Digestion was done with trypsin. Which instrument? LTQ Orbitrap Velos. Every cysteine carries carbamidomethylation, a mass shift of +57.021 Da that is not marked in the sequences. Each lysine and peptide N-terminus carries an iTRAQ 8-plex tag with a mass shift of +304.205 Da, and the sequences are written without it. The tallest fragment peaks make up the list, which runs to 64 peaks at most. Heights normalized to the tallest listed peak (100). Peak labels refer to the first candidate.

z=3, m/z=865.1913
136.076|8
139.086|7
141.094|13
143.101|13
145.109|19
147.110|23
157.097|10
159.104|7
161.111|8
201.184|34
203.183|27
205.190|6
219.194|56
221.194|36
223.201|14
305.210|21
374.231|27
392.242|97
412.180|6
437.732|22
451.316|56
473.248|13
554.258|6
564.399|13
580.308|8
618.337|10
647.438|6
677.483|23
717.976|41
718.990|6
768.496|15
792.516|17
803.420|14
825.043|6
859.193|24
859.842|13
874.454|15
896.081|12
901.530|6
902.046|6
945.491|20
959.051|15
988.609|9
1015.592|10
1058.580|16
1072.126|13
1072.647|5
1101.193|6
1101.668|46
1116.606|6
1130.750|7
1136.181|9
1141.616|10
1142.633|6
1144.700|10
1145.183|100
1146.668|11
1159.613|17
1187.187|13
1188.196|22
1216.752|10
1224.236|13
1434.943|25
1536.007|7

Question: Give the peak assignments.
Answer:
y(1): 451.316
y(2): 564.399
y(3): 677.483
y(4): 792.516
y(7): 1434.943
y(7)^2+: 717.976
y(8): 1536.007
y(8)^2+: 768.496
y(9)^2+: 825.043
y(11)^2+: 896.081
y(13)^2+: 988.609
y(15)^2+: 1101.668
b(1): 392.242
b(3): 618.337
b(5): 803.420
b(6): 874.454
b(7): 945.491
b(8): 1058.580
b(9): 1159.613
b(12)^2+: 901.530
b(13)^2+: 959.051
b(14)^2+: 1015.592
b(15)^2+: 1072.126
b(9)-H2O: 1141.616
prec-H2O^3+: 859.193
int. PEGQ: 412.180
int. PEGQAA: 554.258
whole tag: 305.210

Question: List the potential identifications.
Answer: SPEGQAALTPIKDLIK (0.99)

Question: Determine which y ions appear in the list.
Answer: y1, y2, y3, y4, y7, y8, y9, y11, y13 and y15.

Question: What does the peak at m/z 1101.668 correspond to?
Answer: The ion observed at m/z 1101.668 is y(15)^2+. It represents the last 15 residues (PEGQAALTPIKDLIK), charge 2+.

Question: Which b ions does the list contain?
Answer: b1, b3, b5, b6, b7, b8, b9, b12, b13, b14 and b15.

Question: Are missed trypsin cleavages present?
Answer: 1 skipped, after K12.